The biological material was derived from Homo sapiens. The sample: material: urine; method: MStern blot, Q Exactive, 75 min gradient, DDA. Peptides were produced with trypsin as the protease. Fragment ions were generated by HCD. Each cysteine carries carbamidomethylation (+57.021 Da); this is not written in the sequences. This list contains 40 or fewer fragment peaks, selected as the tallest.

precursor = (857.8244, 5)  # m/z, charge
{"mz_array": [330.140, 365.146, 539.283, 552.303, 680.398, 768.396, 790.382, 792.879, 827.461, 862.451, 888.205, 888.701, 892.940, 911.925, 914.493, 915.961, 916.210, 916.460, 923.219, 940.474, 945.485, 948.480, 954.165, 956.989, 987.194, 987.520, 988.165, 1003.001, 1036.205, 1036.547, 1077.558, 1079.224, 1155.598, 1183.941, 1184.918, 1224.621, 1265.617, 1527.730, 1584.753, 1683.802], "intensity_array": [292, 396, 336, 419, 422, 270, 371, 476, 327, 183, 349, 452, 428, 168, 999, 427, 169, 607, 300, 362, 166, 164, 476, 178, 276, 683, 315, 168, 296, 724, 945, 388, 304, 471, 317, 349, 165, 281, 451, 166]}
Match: YNSQNQSNNQFVLYRITEATKTVGSDTFYSFKYEIK picked at isotope +1
Estimated confidence: 0.85
Competing matches: none of these - 0.15
Monoisotopic mass: 4283.0811 Da
Explained intensity: 68%
Protein: Kininogen-1 (KNG1, P01042)
Organism: Homo sapiens
Neutral mass: 4284.086 Da (M+1 peak)
Fragment annotation: 330.140 is NSQ internal; 365.146 is b3; 539.283 is y8²⁺; 552.303 is y4; 680.398 is y5; 792.879 is y13²⁺; 827.461 is y6; 892.940 is y15²⁺; 914.493 is y7; 916.460 is y23³⁺; 948.480 is y16-NH3²⁺; 954.165 is y24³⁺; 956.989 is y16²⁺; 987.194 is y25³⁺; 987.520 is y25³⁺+i; 1036.205 is y26³⁺; 1036.547 is y26³⁺+i; 1077.558 is y8; 1183.941 is y30³⁺; 1224.621 is y9; 1527.730 is y12; 1584.753 is y13; 1683.802 is y14